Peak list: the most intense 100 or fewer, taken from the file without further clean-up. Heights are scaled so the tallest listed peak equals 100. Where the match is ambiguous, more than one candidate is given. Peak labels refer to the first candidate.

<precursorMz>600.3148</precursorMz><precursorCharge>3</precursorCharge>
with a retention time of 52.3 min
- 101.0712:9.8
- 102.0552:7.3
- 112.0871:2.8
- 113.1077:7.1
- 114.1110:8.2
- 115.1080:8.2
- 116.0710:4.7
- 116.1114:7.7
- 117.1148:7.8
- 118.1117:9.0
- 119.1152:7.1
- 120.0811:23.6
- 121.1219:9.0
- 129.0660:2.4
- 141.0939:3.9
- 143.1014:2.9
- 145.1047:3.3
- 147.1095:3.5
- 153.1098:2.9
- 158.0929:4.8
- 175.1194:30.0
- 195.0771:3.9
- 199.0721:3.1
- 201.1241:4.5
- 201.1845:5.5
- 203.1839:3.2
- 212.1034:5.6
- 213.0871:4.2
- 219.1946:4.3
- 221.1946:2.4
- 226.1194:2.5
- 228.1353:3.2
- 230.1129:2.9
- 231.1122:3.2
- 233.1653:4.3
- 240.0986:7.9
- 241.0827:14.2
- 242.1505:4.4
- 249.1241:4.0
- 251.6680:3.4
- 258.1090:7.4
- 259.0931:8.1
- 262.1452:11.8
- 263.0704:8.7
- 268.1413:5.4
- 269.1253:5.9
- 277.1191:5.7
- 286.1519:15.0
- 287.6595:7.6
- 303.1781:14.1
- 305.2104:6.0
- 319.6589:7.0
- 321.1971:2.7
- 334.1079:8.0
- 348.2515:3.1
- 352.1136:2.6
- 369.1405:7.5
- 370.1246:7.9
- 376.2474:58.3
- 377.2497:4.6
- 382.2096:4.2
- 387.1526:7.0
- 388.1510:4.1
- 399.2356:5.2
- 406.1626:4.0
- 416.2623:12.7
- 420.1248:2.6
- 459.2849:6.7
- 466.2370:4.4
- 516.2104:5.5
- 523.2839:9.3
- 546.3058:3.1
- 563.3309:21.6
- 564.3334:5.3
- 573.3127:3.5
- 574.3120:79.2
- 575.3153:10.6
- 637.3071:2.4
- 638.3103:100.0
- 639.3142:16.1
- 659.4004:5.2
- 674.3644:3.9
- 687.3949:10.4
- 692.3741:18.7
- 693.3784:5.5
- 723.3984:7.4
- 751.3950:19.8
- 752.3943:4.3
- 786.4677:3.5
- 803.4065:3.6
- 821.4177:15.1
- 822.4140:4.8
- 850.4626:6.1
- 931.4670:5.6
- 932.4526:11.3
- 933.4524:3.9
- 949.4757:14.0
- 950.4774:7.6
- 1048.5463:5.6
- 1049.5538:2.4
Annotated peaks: 175.1194 y1; 303.1781 y2; 416.2623 y3; 563.3309 y4; 692.3741 y5; 821.4177 y6; 949.4757 y7; 1048.5463 y8; 376.2474 b1; 523.2839 b2; 638.3103 b3; 751.3950 b4; 850.4626 b5; 158.0929 y1-NH3; 286.1519 y2-NH3; 399.2356 y3-NH3; 546.3058 y4-NH3; 674.3644 y5-H2O; 803.4065 y6-H2O; 931.4670 y7-H2O; 932.4526 y7-NH3; 466.2370 y7-H2O++; 459.2849 b2-CH4SO; 574.3120 b3-CH4SO; 687.3949 b4-CH4SO; 786.4677 b5-CH4SO; 348.2515 a1; 723.3984 a4; 228.1353 internal VQ; 230.1129 internal QE-CO; 240.0986 internal QE-H2O; 241.0827 internal EE-H2O; 242.1505 internal LQ; 249.1241 internal EF-CO; 258.1090 internal QE; 259.0931 internal EE; 263.0704 internal M(ox)D; 277.1191 internal EF; 369.1405 internal QEE-H2O; 387.1526 internal QEE; 388.1510 internal EEF-H2O; 406.1626 internal EEF; 101.0712 Q immonium; 102.0552 E immonium; 112.0871 R-NH3 immonium; 305.2104 intact tag; 113.1077 reporter; 114.1110 reporter; 115.1080 reporter; 116.1114 reporter; 117.1148 reporter; 118.1117 reporter; 119.1152 reporter; 121.1219 reporter; 377.2497 b1 isotope; 564.3334 y4 isotope; 575.3153 b3-CH4SO isotope; 639.3142 b3 isotope; 693.3784 y5 isotope; 752.3943 b4 isotope; 822.4140 y6 isotope; 933.4524 y7-NH3 isotope; 950.4774 y7 isotope; 1049.5538 y8 isotope
Call: (itraq8)-AM(ox)DLVQEEFLQR
Conf.: 99%
Also possible: -
Modifications: an iTRAQ 8-plex tag on the N-terminus and oxidation on M2
Error: -0.7 ppm
Matched intensity: 80%
Bond coverage: 11 of 11
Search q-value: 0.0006
From protein: MYG1 exonuclease (Myg1, Q641W2)
Residues: 220-231
Observed mass: 1797.923 Da
Residues whose order the peaks leave open: none

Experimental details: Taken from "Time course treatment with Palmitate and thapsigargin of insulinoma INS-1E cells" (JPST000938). This sample is of Rattus rattus origin. Recorded for this sample: material: INS-1E insulinoma cells; strain: INS-1E. Protease used: trypsin. For these measurements the instrument was LTQ Orbitrap Velos and fragmentation was done by HCD.